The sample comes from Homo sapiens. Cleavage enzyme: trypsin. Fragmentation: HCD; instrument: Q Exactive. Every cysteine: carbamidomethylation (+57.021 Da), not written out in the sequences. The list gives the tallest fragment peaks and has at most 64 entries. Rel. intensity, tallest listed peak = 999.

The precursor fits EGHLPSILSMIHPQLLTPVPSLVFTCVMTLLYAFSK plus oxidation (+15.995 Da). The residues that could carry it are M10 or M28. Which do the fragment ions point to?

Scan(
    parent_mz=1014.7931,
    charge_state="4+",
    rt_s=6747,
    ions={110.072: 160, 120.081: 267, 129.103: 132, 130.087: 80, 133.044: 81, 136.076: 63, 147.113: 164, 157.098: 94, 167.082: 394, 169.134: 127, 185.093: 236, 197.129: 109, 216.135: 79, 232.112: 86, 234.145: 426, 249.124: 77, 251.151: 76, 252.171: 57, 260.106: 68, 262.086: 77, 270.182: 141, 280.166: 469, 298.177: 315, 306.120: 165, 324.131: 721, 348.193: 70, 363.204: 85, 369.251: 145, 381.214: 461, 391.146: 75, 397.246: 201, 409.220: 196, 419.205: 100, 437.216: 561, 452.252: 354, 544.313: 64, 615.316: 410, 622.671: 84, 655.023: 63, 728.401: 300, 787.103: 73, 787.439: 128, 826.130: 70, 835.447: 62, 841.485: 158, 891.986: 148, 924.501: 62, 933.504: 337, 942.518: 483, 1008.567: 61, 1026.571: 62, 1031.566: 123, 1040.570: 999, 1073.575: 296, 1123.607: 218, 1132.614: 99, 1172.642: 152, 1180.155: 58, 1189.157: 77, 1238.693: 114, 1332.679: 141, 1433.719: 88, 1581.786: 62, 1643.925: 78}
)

Looking at b16++ at 891.986, b19++ at 1040.570 and y9 at 1073.575, the match is with M10, not with M28. site: M10 | peptide: EGHLPSILSM[Oxidation]IHPQLLTPVPSLVFTCVMTLLYAFSK.

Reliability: 99%
Fragment annotation:
147.113: y1
234.145: y2
381.214: y3
452.252: y4
615.316: y5
728.401: y6
841.485: y7
1073.575: y9
1172.642: y10
1332.679: y11
1433.719: y12
324.131: b3
437.216: b4
835.447: b15++
891.986: b16++
1040.570: b19++
1132.614: b21++
1189.157: b22++
1238.693: b23++
826.130: b23+++
129.103: y1-H2O
130.087: y1-NH3
216.135: y2-H2O
363.204: y3-H2O
306.120: b3-H2O
419.205: b4-H2O
933.504: b17-H2O++
1031.566: b19-H2O++
1123.607: b21-H2O++
1180.155: b22-H2O++
409.220: a4
157.098: int. PS-CO
167.082: int. PS-H2O
169.134: int. PV-CO
185.093: int. PS
197.129: int. PV
232.112: int. CV-CO
249.124: int. FT
251.151: int. HL
260.106: int. CV
262.086: int. TC
280.166: int. LPS-H2O
298.177: int. LPS
348.193: int. VFT
391.146: int. CVM
397.246: int. VPSL
544.313: int. PSLVF
110.072: H immonium
120.081: F immonium
133.044: C(cam) immonium
136.076: Y immonium